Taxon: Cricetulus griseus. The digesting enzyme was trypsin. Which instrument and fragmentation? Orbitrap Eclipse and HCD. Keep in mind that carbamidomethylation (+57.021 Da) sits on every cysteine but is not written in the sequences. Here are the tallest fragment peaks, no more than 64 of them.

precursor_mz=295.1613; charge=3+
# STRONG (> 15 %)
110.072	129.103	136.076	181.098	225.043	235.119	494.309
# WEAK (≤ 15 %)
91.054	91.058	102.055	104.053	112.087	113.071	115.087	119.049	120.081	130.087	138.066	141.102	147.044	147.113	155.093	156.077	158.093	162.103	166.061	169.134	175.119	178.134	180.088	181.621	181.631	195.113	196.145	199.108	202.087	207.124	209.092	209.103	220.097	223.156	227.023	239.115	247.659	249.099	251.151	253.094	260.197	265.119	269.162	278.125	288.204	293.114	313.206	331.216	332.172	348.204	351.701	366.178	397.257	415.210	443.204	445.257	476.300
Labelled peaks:
y(1)	147.113
y(2)	260.197
y(3)	397.257
y(4)	494.309
y(4)²⁺	247.659
b(2)	293.114
y(1)-H2O	129.103
y(1)-NH3	130.087
y(4)-H2O	476.300
y(6)-H2O²⁺	351.701
a(2)	265.119
int(PPH)	332.172
int(PHI)	348.204
int(PPHI)	445.257
imm. E	102.055
imm. H	110.072
imm. Y	136.076
Plausible peptides:
* YEPPHIK (98%)
Modifications: none
Molecular formula: C42H62N10O11
Matched intensity: 46%
Bonds covered: 5 of 6
Neutral mass: 882.462 Da
Order not fixed by the main ion series: Y1-E2